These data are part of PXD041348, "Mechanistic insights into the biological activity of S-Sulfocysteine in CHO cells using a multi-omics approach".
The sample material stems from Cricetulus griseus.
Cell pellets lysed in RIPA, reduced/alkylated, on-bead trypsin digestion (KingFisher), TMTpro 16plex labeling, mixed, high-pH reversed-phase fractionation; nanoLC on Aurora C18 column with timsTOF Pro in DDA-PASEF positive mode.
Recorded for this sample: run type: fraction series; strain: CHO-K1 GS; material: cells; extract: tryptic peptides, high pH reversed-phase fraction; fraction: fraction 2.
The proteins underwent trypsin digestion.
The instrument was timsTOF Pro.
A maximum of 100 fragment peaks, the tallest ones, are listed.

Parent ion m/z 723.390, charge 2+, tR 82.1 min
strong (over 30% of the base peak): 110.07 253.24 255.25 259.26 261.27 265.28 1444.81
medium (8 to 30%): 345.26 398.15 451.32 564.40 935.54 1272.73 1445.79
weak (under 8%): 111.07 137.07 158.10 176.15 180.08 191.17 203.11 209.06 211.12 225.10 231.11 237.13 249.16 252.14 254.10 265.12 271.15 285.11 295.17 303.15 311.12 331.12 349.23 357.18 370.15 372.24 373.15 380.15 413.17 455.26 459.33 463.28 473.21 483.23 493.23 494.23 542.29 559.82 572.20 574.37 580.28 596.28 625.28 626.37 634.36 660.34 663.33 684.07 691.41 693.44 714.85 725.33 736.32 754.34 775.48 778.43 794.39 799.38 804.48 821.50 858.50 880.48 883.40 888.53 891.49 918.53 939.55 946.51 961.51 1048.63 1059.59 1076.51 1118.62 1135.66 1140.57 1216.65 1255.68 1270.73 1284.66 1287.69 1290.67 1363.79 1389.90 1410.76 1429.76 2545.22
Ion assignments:
Imm-H: 110.07
y1: 451.32
y5: 935.54
b3: 398.15
y2: 564.40
y8: 1272.73
b5: 625.28
Imm-H iso1: 111.07
b2: 311.12
y3: 693.44
y4: 821.50
y4-NH3: 804.48
y7-NH3: 1118.62
y5-NH3: 918.53
a3: 370.15
y8-NH3: 1255.68
y7: 1135.66
y7-NH3++: 559.82
y6: 1048.63
Putative peptide: [+42.0106]-MHSLNQEIK[+304.2071] (prob. 99%)
Mods: acetylation on the N-terminus and a TMTpro tag on K9 | Formula: C56[13C]7H105N15[15N]2O19S | Calculated monoisotopic mass: 1444.7669 Da | Intensity explained: 20% | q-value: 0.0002 | Source protein: Dual specificity protein phosphatase 19 (Dusp19, G3H8H2) | Residues: 1-9 | Species: Cricetulus griseus | Residues whose order the peaks leave open: none